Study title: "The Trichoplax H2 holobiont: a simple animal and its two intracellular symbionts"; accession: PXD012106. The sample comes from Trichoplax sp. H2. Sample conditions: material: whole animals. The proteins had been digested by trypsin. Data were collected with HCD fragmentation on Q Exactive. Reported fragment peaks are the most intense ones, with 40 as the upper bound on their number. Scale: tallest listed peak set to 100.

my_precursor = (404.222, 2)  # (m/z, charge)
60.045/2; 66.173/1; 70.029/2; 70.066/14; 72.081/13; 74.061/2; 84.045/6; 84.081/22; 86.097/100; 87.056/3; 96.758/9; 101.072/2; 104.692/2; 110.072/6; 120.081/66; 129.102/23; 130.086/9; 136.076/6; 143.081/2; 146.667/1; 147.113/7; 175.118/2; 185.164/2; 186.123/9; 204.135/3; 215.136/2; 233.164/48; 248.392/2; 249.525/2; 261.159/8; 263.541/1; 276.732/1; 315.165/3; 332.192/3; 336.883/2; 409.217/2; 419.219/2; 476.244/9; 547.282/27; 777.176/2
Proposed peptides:
1. LFAGSQGK (0.99)
Mods: none; Formula: C36H58N10O11; Matched intensity: 82%; Observed mass: 806.429 Da; Residues the ladder does not order: L1-F2
Labelled peaks:
147.113,y(1)
204.135,y(2)
419.219,y(4)
547.282,y(6)
261.159,b(2)
332.192,b(3)
476.244,b(5)
129.102,y(1)-H2O
130.086,y(1)-NH3
186.123,y(2)-H2O
315.165,y(3)-NH3
233.164,a(2)
60.045,imm. S
84.045,imm. Q-NH3
84.081,imm. K-NH3
86.097,imm. L/I
101.072,imm. Q
120.081,imm. F